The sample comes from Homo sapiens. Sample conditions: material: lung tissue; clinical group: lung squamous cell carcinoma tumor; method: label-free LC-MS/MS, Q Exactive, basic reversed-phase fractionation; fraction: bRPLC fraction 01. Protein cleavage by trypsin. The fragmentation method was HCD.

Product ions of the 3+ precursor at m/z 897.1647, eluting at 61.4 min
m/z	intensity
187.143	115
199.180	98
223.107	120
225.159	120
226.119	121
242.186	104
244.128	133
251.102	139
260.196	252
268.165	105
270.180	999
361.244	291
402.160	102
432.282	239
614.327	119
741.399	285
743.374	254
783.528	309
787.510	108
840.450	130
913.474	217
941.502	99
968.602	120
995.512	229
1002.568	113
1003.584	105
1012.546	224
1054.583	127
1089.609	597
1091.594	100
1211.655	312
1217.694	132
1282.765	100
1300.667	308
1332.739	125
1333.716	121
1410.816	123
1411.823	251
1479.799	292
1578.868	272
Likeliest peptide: (carb)-ILTGGADKNVVVFDKSSEQILATLK
Match probability: 0.99
Modified residues: carbamylation on the N-terminus
Monoisotopic mass: 2688.4698 Da
Mass error: +0.9 ppm
Share of listed intensity explained: 52%
Measured neutral mass: 2688.472 Da
Explained peaks: 242.186 [a2] | 244.128 [int. DK] | 260.196 [y2] | 270.180 [b2] | 361.244 [y3] | 432.282 [y4] | 913.474 [b9] | 995.512 [b10-NH3] | 1002.568 [y9] | 1012.546 [b10] | 1089.609 [y10] | 1217.694 [y11] | 1332.739 [y12] | 1479.799 [y13] | 1578.868 [y14]